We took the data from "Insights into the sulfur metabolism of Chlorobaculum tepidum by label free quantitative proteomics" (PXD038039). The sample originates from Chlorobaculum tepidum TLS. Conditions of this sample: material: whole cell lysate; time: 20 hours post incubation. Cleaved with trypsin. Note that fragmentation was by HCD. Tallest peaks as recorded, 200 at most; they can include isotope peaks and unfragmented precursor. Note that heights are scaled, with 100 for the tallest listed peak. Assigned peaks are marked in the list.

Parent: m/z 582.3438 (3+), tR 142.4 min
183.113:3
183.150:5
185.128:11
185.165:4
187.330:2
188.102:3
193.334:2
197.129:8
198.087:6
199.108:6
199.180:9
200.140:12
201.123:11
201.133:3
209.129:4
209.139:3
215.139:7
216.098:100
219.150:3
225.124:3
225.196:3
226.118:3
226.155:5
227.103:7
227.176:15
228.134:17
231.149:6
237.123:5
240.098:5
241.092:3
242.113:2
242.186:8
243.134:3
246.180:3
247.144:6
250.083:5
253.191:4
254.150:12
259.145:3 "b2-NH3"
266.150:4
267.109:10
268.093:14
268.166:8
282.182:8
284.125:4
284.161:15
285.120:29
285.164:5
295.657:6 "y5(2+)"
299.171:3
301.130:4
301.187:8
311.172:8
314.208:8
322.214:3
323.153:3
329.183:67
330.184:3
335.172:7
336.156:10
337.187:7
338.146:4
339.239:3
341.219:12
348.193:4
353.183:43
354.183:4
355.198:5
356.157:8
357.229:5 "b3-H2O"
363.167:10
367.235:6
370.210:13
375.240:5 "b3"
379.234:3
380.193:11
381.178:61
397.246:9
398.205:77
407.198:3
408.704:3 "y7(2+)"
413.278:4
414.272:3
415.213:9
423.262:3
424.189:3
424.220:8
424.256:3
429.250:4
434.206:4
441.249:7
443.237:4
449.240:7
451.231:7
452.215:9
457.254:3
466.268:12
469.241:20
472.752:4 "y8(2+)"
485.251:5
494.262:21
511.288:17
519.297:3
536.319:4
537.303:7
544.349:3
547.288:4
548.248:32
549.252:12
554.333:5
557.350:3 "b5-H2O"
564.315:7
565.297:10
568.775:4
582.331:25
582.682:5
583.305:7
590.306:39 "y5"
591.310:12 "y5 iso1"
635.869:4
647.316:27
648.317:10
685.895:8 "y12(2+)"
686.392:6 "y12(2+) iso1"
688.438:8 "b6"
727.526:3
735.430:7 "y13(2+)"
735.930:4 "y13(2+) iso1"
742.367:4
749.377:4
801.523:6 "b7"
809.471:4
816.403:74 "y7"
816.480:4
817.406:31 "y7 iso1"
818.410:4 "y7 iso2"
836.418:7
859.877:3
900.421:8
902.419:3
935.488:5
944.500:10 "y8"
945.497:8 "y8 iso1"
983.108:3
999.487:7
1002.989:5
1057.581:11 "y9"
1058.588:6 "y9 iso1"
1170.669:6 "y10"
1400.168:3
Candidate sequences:
- KFVTVLLKPEPFGNR, 0.98
Modified residues: none
Formula: C83H133N21O20
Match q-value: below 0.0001
Protein match: UDP-N-acetylglucosamine 2-epimerase, putative (CT2095, Q8KAR1)
Location: 202-216
Taxon: Chlorobaculum tepidum
Neutral mass: 1744.010 Da
Residues the ladder does not order: K1-F2, T4-V5, P9-E10, P11-R15